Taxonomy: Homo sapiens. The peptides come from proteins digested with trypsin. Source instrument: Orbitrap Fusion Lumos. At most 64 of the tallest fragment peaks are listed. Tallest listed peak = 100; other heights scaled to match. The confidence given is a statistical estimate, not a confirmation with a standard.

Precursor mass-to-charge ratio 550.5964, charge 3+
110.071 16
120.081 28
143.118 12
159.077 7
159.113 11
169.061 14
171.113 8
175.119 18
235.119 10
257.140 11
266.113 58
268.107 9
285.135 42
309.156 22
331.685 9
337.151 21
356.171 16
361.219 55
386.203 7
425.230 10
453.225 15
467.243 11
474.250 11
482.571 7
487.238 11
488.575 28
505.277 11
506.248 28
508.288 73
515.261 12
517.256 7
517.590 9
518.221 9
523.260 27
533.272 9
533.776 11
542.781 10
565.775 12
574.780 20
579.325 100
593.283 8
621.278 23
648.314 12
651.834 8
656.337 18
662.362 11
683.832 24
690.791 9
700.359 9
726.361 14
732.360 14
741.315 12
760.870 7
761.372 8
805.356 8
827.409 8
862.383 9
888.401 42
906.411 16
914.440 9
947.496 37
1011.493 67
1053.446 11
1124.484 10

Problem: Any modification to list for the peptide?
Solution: Affirmative: oxidation on M10.

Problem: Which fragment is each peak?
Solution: H immonium at 110.071 | F immonium at 120.081 | a_2 at 159.077 | b_2-H2O at 169.061 | y_1 at 175.119 | internal HP at 235.119 | internal FH-CO at 257.140 | b_3-H2O at 266.113 | internal FH at 285.135 | b_4-H2O at 337.151 | internal AFH at 356.171 | y_3 at 361.219 | internal PAFH at 453.225 | y_9-CH4SO^2 at 474.250 | y_13^3 at 488.575 | y_9^2 at 506.248 | y_4 at 508.288 | y_10-CH4SO^2 at 542.781 | y_10-H2O^2 at 565.775 | y_10^2 at 574.780 | y_5 at 579.325 | b_6-H2O at 621.278 | y_11^2 at 648.314 | y_12-CH4SO^2 at 651.834 | y_6-CH4SO at 662.362 | y_12^2 at 683.832 | y_13-CH4SO^2 at 700.359 | y_6 at 726.361 | y_13^2 at 732.360 | y_14^2 at 760.870 | y_14^2+i at 761.372 | b_8-H2O at 805.356 | y_7 at 827.409 | b_9-H2O at 906.411 | y_8 at 914.440 | y_9-CH4SO at 947.496 | y_9 at 1011.493 | b_10-H2O at 1053.446 | b_11-H2O at 1124.484

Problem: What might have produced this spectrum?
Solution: EGPAFHPSTM[+15.9949]AFSVR
Estimated confidence: almost certain